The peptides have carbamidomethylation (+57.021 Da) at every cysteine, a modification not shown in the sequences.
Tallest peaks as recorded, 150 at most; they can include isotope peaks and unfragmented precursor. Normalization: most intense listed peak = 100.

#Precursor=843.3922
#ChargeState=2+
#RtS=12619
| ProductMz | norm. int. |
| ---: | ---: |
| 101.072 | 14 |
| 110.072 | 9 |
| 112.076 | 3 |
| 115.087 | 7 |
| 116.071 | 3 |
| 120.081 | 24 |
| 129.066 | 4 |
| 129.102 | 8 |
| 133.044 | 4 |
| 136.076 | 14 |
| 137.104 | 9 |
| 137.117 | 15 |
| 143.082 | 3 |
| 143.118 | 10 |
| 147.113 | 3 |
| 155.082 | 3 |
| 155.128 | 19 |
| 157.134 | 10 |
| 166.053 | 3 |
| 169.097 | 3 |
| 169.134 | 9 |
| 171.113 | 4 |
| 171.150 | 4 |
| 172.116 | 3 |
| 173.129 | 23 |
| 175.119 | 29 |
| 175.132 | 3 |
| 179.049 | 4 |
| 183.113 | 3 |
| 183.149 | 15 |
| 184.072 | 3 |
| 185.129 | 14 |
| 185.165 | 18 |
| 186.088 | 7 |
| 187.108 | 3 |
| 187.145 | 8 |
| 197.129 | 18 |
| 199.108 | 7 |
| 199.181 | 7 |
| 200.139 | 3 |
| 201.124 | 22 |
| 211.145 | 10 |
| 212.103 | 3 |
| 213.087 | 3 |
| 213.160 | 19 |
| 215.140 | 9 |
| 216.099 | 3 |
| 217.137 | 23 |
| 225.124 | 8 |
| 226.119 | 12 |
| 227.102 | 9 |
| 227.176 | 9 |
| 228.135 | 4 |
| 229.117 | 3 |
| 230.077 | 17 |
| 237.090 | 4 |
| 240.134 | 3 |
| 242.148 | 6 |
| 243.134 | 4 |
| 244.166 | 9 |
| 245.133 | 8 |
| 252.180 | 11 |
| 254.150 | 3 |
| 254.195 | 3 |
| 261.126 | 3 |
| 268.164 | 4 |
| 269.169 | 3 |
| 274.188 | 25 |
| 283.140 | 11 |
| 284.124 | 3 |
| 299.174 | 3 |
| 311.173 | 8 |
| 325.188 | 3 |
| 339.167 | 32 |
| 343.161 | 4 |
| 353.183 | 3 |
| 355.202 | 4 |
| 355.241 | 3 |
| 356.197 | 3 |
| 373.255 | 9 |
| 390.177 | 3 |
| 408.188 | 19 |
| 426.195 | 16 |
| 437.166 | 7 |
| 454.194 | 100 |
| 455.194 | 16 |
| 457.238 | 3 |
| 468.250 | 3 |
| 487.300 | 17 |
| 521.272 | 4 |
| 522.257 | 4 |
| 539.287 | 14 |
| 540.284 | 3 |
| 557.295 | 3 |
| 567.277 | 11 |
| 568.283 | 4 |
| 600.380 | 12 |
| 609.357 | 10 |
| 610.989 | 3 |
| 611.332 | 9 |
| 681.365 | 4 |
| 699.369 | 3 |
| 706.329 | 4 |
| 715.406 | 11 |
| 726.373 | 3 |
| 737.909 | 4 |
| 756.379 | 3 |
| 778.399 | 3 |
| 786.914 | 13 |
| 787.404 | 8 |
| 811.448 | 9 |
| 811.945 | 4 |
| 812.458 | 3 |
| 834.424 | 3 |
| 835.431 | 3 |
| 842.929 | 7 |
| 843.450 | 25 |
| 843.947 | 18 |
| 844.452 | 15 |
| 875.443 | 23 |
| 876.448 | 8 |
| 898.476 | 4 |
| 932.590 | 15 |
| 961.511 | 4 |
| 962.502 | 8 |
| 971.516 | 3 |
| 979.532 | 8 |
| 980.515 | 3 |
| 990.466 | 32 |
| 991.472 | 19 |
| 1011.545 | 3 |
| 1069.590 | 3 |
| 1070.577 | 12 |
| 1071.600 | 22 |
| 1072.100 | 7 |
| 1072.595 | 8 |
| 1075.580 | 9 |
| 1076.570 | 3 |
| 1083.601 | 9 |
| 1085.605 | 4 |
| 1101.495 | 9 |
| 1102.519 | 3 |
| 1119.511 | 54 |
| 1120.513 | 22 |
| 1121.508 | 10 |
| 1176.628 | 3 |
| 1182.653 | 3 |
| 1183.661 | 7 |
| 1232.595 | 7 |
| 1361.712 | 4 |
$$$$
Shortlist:
  (-17.03)-QLNDIEDCDLNVVR (very strong, 99%)
PTMs: cyclisation to pyroglutamate on the N-terminus | Chemical formula: C69H112N20O27S | Theoretical neutral mass: 1684.7726 Da | Precursor error: -1.7 ppm | Share of listed intensity explained: 37% | Cleavages seen: 12 of 13 | Protein: Proto-oncogene c-Rel (REL, Q04864) | Residues: 136-149 | Protein's organism: Homo sapiens | Measured neutral mass: 1684.770 Da | Order not fixed by the main ion series: Q1-L2
Assignments: b4+ 454.194, y9+ 1119.511, b3+ 339.167, y8+ 990.466, y1+ 175.119, y2+ 274.188, y7+ 875.443, y9+ 13C 1120.513, y8+ 13C 991.472, a2+ 197.129, y4+ 487.300, b4+ 13C 455.194, a5+ 539.287, imm. Q 101.072, y5+ 600.380, b5+ 567.277, y6+ 715.406, y9+ 13C2 1121.508, y3+ 373.255, y9-H2O+ 1101.495, b2+ 225.124, a3+ 311.173, y7+ 13C 876.448, b4-NH3+ 437.166, y10+ 1232.595, int LND 343.161, b5+ 13C 568.283, imm. C(cam) 133.044

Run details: Taxonomy: Homo sapiens. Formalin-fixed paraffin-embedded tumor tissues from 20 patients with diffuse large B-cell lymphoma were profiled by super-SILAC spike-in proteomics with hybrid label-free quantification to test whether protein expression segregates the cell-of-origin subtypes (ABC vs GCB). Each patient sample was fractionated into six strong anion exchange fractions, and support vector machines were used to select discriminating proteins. Sample details: material: formalin-fixed paraffin-embedded tumor tissue; clinical group: diffuse large B-cell lymphoma; mixed: patient tumor and super-SILAC cell line standard; extract: tryptic peptides, strong anion exchange fractionation. Digestion: trypsin. Precursors were fragmented using HCD.